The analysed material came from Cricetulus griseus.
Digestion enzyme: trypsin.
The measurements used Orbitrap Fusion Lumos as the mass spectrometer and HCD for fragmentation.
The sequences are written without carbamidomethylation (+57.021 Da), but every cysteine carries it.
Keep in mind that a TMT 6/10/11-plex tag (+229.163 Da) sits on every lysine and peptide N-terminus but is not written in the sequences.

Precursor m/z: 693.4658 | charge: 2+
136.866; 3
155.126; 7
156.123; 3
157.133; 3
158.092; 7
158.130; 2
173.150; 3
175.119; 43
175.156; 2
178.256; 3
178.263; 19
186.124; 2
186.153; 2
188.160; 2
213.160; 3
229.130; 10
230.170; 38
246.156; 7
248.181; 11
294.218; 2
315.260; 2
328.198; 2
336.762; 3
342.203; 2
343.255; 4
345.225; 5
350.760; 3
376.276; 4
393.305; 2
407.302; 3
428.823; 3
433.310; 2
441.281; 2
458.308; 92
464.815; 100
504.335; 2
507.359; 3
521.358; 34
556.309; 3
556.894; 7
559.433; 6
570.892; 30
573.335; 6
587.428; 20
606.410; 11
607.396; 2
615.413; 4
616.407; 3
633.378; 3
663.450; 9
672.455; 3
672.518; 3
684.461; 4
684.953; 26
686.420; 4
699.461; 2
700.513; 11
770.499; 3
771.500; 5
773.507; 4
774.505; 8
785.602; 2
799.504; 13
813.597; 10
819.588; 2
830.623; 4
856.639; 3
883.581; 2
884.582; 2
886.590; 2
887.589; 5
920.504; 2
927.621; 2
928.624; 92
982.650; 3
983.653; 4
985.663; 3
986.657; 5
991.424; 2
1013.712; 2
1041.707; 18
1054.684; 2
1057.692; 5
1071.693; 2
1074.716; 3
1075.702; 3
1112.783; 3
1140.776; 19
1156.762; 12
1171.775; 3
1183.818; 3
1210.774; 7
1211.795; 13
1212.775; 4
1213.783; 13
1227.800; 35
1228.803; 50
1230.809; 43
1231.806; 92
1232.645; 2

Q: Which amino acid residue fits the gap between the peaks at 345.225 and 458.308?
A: Peak-to-peak difference 113.083; matches leucine or isoleucine (L/I), residue mass 113.084.

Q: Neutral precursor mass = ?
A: Take the m/z, subtract 1.00728, multiply what remains by 2, and you get 1384.917 Da.

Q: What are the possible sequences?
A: KLLDIVAR - very high, 99%

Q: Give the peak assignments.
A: 158.092 is y1-NH3 | 175.119 is y1 | 213.160 is int. IV | 229.130 is y2-NH3 | 230.170 is intact tag | 246.156 is y2 | 328.198 is y3-NH3 | 342.203 is int. LLD | 345.225 is y3 | 441.281 is y4-NH3 | 458.308 is y4 | 464.815 is b4(2+) | 521.358 is b5(2+) | 556.309 is y5-NH3 | 559.433 is a1 | 570.892 is b6(2+) | 573.335 is y5 | 587.428 is b1 | 606.410 is b7(2+) | 672.518 is a2 | 684.461 is prec-H2O(2+) | 684.953 is prec-NH3(2+) | 686.420 is y6 | 700.513 is b2 | 785.602 is a3 | 799.504 is y7 | 813.597 is b3 | 928.624 is b4 | 1013.712 is a5 | 1041.707 is b5 | 1112.783 is a6 | 1140.776 is b6